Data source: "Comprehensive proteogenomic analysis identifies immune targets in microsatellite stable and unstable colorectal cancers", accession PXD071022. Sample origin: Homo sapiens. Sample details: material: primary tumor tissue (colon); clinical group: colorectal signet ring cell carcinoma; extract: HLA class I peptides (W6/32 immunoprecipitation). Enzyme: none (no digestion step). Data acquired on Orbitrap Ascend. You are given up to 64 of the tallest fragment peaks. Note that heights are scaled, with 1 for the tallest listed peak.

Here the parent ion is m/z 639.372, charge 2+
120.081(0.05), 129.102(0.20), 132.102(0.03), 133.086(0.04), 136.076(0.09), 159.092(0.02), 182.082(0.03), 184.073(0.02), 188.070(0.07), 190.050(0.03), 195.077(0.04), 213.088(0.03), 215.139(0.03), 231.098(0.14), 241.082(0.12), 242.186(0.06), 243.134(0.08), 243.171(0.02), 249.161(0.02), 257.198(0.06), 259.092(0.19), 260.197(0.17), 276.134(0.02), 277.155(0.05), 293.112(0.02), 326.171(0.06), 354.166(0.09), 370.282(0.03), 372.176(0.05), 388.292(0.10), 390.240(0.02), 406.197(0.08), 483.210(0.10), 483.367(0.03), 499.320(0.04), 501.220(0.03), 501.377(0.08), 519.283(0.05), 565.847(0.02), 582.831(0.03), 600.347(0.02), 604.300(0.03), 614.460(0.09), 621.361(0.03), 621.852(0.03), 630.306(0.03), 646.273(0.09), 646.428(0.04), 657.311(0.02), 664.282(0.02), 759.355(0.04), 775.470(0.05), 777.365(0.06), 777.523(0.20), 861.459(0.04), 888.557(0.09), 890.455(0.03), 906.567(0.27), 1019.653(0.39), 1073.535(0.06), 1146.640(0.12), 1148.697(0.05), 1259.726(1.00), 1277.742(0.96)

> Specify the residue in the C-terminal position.
L/I, leucine or isoleucine.

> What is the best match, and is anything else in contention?
1. EEIEYLLKKL	99%

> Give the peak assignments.
132.102 y1+, 136.076 imm. Y, 215.139 internal EI-CO, 231.098 a2+, 241.082 b2-H2O+, 242.186 y2-H2O+, 243.134 internal EI, 243.171 y2-NH3+, 249.161 internal YL-CO, 257.198 internal KK, 259.092 b2+, 260.197 y2+, 277.155 internal YL, 293.112 internal EY, 354.166 b3-H2O+, 370.282 y3-H2O+, 372.176 b3+, 388.292 y3+, 390.240 internal YLL, 406.197 internal IEY, 483.210 b4-H2O+, 483.367 y4-H2O+, 501.220 b4+, 501.377 y4+, 519.283 internal IEYL, 565.847 y9-H2O++, 614.460 y5+, 646.273 b5-H2O+, 664.282 b5+, 759.355 b6-H2O+, 777.365 b6+, 777.523 y6+, 888.557 y7-H2O+, 890.455 b7+, 906.567 y7+, 1019.653 y8+, 1146.640 b9+, 1148.697 y9+, 1277.742 p+

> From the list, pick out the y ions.
y1, y2, y3, y4, y5, y6, y7, y8 and y9.

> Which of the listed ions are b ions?
b2, b3, b4, b5, b6, b7 and b9.

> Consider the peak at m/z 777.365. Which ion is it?
The peak at m/z 777.365 is b6+: the first 6 residues (EEIEYL), charge 1+.